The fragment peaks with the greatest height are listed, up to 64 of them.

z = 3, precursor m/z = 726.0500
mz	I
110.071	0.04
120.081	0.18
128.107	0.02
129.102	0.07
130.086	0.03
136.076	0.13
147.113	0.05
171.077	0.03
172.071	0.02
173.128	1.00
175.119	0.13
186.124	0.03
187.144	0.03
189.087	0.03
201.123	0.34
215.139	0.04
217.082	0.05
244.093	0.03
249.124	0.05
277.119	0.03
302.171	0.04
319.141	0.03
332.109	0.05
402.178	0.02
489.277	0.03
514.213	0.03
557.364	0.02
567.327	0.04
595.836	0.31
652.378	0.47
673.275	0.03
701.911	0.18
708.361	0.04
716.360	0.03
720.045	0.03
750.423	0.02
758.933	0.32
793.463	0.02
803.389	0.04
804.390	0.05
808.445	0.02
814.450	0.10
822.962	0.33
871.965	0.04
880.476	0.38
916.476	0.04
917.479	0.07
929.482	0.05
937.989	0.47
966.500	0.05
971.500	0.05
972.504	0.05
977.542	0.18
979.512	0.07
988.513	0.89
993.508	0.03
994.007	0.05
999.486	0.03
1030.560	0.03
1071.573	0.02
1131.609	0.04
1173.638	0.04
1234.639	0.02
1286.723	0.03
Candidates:
* SLTDDQNVLGRPSGFTITVR (near certain, 99%)
Modifications: none
Chemical formula: C93H154N28O32
Calculated mass: 2175.1284 Da
Mass error: -0.1 ppm
Bonds covered: 11 of 19
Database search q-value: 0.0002
Stretches of unproven order: S1-L2, P12-S13, G14-V19
Matched peaks:
173.128  a2
988.513  y18 2+
937.989  y17 2+
652.378  y12 2+
201.123  b2
822.962  y15 2+
758.933  y14 2+
595.836  y11 2+
977.542  y9
701.911  y13 2+
120.081  imm(F)
175.119  y1
814.450  y15-NH3 2+
979.512  y18-H2O 2+
217.082  internal-TD
249.124  internal-FT
332.109  internal-TDD
929.482  y17-NH3 2+
1173.638  y11-NH3
302.171  b3
215.139  internal-LT
567.327  y10 2+
871.965  y16-NH3 2+
244.093  internal-DQ
720.045  precursor-H2O 3+
489.277  y9 2+
189.087  internal-TD-CO
514.213  b5-H2O
1286.723  y12-NH3
187.144  internal-LT-CO
793.463  y7
750.423  y14-NH3 2+

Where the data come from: Peptides were produced with trypsin as the protease. For these measurements the instrument was Orbitrap Exploris 480 and fragmentation was done by HCD.